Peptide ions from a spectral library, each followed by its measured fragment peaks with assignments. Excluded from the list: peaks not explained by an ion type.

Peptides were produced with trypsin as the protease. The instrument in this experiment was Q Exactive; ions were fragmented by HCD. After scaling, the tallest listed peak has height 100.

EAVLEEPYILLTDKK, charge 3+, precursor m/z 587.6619
129.102 [57] "y1-H2O"
130.086 [23] "y1-NH3"
136.076 [60] "imm(Y)"
147.113 [27] "y1"
173.092 [58] "a2"
183.076 [21] "b2-H2O"
201.087 [56] "b2"
246.145 [19] "y4++"
275.208 [44] "y2"
282.145 [28] "b3-H2O"
284.197 [26] "internal-AVL"
300.156 [26] "b3"
342.202 [100] "internal-VLE"
359.228 [44] "y6++"
372.176 [25] "internal-LEE"
374.208 [20] "internal-PYI"
390.237 [6] "y3"
395.228 [15] "b4-H2O"
487.291 [8] "internal-PYIL"
491.283 [34] "y4"
545.828 [100] "y9++"
601.346 [60] "y10-H2O++"
604.368 [46] "y5"
610.350 [8] "y10++"
665.866 [24] "y11-H2O++"
674.870 [28] "y11++"
717.451 [74] "y6"
731.412 [24] "y12++"
731.914 [25] "y12++ iso1"
830.529 [32] "y7"
993.599 [20] "y8"
1090.648 [95] "y9"
1219.688 [18] "y10"
Estimated confidence: secure, 99%